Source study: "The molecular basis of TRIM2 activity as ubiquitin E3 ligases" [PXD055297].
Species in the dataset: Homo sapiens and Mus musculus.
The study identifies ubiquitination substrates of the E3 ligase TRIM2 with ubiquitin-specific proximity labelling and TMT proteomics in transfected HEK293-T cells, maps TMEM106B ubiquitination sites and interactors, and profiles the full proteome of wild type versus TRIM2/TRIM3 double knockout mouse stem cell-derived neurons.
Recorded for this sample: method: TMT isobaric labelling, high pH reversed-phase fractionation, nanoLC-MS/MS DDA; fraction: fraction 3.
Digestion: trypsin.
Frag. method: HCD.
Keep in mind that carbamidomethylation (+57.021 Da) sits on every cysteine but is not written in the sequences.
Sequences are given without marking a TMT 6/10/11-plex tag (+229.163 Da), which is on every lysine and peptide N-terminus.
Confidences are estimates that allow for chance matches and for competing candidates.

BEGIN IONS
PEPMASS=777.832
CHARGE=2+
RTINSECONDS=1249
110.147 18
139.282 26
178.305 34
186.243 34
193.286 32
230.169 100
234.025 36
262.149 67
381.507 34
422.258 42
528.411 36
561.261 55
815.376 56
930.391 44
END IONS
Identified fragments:
m/z 262.149: y2
m/z 815.376: b5
m/z 930.391: b6
m/z 561.261: y5-CH4SO
m/z 422.258: a2
m/z 230.169: cleaved tag
Top hit: GYSYDDSM(ox)ESR (confidence 90%)
Molecular formula: C61[13C]4H96N15[15N]O26S; Matched intensity: 59%; Backbone bonds with an ion: 3 of 10; Residues the ladder does not order: G1-D5, S7-E9, S10-R11